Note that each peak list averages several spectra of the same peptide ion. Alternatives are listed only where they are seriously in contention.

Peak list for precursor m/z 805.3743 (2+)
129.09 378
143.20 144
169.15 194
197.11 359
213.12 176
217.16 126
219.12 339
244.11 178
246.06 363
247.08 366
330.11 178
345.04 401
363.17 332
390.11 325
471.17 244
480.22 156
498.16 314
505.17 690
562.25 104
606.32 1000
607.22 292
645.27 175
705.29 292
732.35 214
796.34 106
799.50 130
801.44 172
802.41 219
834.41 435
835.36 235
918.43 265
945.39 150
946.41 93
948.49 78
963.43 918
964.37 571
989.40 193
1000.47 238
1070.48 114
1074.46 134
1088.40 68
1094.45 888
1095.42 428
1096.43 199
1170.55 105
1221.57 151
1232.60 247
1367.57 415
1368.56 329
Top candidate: EISWMEEVTAAESK (0.99)
Mods: none
Elemental formula: C69H108N16O26S
Share of listed intensity explained: 57%
Backbone bonds with an ion: 9 of 13
Order not shown by the fragments: E1-I2, E12-K14
Fragment annotation: y1-H2O+ at 129.09, y2-NH3+ at 217.16, b3+ at 330.11, y3+ at 363.17, b4-H2O+ at 498.16, y5+ at 505.17, y6+ at 606.32, y6+ isotope at 607.22, y7+ at 705.29, precursor-H2O++ at 796.34, y8+ at 834.41, y8+ isotope at 835.36, y9-H2O+ at 945.39, y9+ at 963.43, y9+ isotope at 964.37, b9-NH3+ at 1088.40, y10+ at 1094.45, y10+ isotope at 1095.42, y12+ at 1367.57, y12+ isotope at 1368.56

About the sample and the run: Sampled organism(s): Zea mays. Ions fragmented via HCD. Fragment m/z values are accurate only to about 0.5.